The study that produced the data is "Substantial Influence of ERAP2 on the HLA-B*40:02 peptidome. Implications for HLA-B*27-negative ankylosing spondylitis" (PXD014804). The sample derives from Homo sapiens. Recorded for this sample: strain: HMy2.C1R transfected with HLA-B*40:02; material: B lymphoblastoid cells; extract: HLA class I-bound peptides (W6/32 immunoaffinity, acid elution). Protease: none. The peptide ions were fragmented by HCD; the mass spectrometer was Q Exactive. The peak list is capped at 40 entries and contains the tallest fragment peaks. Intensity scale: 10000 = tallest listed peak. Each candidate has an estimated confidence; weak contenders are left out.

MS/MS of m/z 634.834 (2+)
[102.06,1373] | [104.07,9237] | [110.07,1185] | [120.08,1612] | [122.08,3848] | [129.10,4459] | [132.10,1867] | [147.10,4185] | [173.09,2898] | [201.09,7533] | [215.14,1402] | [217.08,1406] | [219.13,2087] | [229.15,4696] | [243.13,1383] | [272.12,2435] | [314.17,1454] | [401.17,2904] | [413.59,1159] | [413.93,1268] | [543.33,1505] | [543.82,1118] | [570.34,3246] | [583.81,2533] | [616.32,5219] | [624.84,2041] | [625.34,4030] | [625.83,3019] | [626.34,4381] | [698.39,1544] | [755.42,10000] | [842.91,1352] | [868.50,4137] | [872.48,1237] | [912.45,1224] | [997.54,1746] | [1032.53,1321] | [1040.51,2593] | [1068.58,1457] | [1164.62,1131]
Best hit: AEAELGQGRQPL - 99%
Mods: none
Molecular formula: C53H89N17O19
Theoretical neutral mass: 1267.6521 Da
Matched intensity: 50%
Bonds covered: 9 of 11
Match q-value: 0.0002
Protein's organism: Homo sapiens
Precursor neutral mass: 1267.653 Da
Residues whose order the peaks leave open: A1-E2, G8-R9
Matched peaks: 755.42: y7+, 201.09: b2+, 229.15: y2+, 868.50: y8+, 570.34: y5+, 625.83: parent-H2O++, 401.17: b4+, 173.09: a2+, 1040.51: b10+, 272.12: b3+, 132.10: y1+, 997.54: y9+, 698.39: y6+, 1068.58: y10+, 314.17: internal AEL, 215.14: internal EL-CO, 243.13: internal EL, 102.06: immonium E, 912.45: b9+